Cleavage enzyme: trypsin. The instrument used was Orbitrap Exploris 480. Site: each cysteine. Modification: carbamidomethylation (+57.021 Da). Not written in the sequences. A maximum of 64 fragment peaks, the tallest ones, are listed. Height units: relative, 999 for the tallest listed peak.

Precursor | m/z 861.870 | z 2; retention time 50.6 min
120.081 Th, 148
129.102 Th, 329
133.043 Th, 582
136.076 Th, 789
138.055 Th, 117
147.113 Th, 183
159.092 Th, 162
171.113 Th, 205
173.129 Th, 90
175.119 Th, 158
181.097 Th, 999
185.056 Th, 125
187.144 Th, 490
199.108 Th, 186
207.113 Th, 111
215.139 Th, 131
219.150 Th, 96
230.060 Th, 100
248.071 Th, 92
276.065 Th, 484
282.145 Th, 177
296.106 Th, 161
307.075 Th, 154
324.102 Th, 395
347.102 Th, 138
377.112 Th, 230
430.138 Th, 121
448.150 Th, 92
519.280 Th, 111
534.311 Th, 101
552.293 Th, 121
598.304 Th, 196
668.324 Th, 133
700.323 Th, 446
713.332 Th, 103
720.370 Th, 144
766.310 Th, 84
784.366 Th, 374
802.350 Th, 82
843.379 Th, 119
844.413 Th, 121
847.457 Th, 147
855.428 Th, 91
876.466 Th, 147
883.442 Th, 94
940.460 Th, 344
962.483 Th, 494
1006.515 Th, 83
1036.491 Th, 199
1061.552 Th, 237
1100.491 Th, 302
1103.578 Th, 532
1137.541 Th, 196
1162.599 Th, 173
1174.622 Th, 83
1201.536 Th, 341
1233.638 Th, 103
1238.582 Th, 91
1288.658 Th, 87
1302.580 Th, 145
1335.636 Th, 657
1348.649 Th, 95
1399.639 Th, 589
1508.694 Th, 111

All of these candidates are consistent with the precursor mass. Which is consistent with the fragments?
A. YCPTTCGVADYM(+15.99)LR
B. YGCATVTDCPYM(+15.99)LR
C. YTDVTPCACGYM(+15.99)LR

A, namely YCPTTCGVADYM(+15.99)LR.

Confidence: high
What each peak is: 133.043 = imm C(cam), 136.076 = imm Y, 175.119 = y1, 296.106 = a2, 324.102 = b2, 598.304 = y4, 668.324 = y12-CH4SO 2+, 700.323 = y12 2+, 713.332 = y5, 720.370 = y6-CH4SO, 784.366 = y6, 876.466 = y8-CH4SO, 883.442 = y7, 940.460 = y8, 1036.491 = y9-CH4SO, 1100.491 = y9, 1137.541 = y10-CH4SO, 1201.536 = y10, 1238.582 = y11-CH4SO, 1302.580 = y11, 1335.636 = y12-CH4SO, 1399.639 = y12